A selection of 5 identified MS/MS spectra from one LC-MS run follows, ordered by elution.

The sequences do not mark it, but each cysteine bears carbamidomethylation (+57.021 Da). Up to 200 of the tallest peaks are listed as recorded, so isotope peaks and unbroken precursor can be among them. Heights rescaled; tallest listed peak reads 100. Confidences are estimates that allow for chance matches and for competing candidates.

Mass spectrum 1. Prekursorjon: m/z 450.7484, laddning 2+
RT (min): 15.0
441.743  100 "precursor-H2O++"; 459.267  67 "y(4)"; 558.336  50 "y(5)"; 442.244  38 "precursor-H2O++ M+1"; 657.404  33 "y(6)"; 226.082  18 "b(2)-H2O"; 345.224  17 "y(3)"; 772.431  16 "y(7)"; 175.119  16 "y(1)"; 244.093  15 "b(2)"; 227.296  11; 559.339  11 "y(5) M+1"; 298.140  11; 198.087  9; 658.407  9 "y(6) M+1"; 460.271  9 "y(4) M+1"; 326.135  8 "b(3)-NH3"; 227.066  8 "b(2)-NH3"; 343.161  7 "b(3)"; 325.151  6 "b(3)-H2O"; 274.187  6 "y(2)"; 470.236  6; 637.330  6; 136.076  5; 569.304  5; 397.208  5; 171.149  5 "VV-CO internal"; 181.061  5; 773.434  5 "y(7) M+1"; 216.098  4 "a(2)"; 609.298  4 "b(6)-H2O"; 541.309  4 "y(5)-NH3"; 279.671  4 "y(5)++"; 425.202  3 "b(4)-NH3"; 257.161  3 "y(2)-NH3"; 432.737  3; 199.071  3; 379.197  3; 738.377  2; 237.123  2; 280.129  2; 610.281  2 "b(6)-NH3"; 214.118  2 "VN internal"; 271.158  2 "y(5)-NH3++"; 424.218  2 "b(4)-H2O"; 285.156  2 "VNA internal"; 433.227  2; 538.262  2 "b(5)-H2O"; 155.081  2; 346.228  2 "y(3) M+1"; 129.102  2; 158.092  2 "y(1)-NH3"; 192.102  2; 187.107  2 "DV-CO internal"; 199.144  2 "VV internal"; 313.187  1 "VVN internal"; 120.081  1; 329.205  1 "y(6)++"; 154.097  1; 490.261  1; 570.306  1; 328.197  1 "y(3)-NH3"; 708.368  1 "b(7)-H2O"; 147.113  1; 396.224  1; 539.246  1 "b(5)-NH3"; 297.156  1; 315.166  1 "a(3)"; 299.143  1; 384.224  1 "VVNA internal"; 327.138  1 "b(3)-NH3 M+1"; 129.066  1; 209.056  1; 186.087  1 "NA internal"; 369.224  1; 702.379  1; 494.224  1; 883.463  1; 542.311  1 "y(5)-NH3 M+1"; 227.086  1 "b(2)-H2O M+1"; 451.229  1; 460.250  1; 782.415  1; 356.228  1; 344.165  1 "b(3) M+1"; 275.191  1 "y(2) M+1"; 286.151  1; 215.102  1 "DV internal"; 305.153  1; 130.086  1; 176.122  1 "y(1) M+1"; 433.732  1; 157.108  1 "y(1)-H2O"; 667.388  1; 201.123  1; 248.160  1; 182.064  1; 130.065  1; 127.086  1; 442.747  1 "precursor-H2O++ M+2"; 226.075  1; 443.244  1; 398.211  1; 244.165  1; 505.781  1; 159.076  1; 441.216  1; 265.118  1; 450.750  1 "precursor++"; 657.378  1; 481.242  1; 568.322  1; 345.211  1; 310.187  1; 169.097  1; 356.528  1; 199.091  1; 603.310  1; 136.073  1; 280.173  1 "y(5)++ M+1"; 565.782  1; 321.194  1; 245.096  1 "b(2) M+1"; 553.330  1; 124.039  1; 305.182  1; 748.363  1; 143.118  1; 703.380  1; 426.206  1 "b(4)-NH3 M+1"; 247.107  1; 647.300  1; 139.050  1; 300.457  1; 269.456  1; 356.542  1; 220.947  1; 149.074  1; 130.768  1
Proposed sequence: QDVVNAVR
Reliability: 0.99
Modifications: none; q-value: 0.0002; Order not shown by the fragments: none

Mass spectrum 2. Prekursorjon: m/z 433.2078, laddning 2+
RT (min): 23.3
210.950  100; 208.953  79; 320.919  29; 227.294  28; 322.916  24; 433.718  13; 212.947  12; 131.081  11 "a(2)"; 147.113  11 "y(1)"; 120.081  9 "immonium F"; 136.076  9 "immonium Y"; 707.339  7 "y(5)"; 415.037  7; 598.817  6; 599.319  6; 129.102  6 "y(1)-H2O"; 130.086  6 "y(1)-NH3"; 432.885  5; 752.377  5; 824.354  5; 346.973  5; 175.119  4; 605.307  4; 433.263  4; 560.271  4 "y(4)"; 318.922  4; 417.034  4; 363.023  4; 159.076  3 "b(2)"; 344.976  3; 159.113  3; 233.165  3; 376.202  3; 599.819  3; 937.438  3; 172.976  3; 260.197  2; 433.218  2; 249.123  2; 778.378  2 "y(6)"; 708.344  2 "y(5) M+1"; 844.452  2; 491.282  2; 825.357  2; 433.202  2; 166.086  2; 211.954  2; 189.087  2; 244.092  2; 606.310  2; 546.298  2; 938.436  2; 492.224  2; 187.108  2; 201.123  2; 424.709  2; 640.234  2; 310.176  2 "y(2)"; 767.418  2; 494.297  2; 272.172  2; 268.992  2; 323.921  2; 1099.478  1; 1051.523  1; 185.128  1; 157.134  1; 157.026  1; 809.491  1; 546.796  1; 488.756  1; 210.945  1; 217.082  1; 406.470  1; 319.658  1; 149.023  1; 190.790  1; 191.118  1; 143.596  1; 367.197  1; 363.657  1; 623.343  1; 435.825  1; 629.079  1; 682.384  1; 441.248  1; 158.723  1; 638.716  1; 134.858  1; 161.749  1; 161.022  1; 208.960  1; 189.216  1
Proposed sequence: SAFSYYK
Reliability: 0.90
Modifications: none; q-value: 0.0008; Order not shown by the fragments: S4-Y5

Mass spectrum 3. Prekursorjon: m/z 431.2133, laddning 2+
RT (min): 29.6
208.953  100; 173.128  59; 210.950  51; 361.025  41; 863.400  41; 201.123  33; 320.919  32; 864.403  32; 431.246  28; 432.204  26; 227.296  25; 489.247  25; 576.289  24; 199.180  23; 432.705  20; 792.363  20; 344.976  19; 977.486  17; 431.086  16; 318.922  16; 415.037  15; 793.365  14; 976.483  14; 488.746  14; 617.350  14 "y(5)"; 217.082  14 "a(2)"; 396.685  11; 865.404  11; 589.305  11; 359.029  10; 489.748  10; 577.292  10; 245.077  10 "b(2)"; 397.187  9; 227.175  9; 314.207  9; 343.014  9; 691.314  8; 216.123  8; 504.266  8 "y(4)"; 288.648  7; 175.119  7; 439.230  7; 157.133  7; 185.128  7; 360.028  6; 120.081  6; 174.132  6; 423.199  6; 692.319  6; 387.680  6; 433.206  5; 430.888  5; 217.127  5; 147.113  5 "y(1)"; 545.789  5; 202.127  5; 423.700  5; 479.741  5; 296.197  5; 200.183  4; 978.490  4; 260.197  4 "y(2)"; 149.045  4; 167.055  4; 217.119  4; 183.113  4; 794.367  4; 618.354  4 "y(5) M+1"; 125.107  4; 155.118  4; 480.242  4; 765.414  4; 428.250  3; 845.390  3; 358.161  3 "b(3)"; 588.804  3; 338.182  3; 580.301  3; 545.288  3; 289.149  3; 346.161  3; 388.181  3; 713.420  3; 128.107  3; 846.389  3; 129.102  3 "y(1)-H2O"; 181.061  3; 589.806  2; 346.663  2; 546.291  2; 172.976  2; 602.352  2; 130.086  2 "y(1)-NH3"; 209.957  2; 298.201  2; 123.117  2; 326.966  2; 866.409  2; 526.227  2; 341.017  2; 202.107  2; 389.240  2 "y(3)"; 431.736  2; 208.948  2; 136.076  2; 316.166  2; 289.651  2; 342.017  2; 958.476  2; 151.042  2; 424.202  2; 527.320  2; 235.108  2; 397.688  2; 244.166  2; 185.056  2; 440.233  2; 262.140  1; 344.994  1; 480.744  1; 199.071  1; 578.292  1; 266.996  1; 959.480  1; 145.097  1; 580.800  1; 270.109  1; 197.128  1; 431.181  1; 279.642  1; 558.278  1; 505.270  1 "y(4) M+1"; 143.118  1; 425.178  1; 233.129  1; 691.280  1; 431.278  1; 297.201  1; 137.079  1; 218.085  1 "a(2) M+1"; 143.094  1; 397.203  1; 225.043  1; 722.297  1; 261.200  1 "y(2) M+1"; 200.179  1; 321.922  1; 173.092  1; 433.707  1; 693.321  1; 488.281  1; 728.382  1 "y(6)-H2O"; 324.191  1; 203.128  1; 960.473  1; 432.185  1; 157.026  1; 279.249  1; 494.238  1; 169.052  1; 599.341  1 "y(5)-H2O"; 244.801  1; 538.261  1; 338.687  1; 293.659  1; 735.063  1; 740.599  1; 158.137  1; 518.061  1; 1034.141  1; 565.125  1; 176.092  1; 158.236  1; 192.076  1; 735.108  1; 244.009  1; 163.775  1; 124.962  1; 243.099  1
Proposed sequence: DELDELK
Reliability: 0.90
Modifications: none; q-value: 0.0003; Order not shown by the fragments: D1-E2
Another precursor seems to contribute: LSIIATDHTYR, charge 3, m/z 430.57; its peaks: 175.119 is y(1), 201.123 is b(2), 314.207 is b(3), 338.182 is y(2), 439.230 is y(3), 576.289 is y(4), 691.314 is y(5), 792.363 is y(6), 863.400 is y(7), 976.483 is y(8)

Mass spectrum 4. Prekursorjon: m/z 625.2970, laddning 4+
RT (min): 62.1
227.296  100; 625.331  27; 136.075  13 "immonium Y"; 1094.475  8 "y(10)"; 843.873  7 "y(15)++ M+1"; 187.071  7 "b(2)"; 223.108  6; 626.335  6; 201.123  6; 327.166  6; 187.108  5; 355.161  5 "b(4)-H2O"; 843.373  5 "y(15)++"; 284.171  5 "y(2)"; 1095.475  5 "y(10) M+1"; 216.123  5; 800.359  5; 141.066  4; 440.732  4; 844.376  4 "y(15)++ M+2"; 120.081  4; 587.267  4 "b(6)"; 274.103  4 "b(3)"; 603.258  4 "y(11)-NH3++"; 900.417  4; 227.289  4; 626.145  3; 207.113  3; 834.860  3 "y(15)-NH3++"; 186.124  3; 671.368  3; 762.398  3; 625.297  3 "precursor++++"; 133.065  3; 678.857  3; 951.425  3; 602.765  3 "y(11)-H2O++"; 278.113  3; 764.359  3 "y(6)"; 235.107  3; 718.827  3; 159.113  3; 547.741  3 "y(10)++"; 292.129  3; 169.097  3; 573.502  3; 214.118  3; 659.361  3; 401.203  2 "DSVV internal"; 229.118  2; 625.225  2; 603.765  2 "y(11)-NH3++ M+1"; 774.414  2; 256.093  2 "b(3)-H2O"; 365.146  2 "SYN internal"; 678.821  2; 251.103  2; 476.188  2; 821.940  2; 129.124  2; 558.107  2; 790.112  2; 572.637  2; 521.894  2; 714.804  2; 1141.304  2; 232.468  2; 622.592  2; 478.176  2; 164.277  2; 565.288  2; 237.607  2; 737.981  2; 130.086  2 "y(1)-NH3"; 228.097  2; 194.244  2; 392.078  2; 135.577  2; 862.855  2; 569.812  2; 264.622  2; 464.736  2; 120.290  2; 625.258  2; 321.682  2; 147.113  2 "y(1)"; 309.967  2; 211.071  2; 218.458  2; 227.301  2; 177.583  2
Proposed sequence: ADSVVDLLSYNVQGSGETTYDHK
Reliability: 0.90
Modifications: none; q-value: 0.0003; Order not shown by the fragments: A1-D2, V4-D6, S9-Q13, G14-E17, T18-D21

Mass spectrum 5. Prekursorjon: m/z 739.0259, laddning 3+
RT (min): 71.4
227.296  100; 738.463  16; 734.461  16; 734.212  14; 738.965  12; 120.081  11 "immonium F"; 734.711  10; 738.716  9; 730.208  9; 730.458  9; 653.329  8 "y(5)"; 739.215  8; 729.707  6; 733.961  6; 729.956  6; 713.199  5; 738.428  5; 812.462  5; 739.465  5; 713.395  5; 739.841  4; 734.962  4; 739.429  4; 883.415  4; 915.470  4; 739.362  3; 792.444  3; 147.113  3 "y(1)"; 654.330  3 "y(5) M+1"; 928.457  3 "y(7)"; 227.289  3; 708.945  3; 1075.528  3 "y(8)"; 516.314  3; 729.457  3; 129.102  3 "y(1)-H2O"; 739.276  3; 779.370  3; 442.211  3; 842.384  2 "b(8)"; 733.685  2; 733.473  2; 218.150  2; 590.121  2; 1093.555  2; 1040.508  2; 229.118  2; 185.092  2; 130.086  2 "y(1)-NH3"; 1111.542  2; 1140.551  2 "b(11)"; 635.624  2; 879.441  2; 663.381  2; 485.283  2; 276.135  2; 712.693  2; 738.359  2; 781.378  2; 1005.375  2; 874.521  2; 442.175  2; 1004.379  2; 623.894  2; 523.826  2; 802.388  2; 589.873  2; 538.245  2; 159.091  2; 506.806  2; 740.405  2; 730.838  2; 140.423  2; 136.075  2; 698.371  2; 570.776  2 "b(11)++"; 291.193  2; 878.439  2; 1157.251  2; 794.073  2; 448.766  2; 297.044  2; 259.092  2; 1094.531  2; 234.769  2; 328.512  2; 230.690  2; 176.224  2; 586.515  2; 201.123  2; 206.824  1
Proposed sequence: M[+15.9949]SAQTHGLLGQFFQPFDFK
Reliability: 0.90
Modifications: oxidation on M1; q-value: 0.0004; Order not shown by the fragments: M1-L8, L9-Q11, F13-Q14, P15-F18

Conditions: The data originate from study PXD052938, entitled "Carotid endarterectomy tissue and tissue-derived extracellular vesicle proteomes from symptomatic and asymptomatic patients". This sample is of Homo sapiens origin. The proteins had been digested by trypsin. Instrument: Orbitrap Exploris 480, HCD.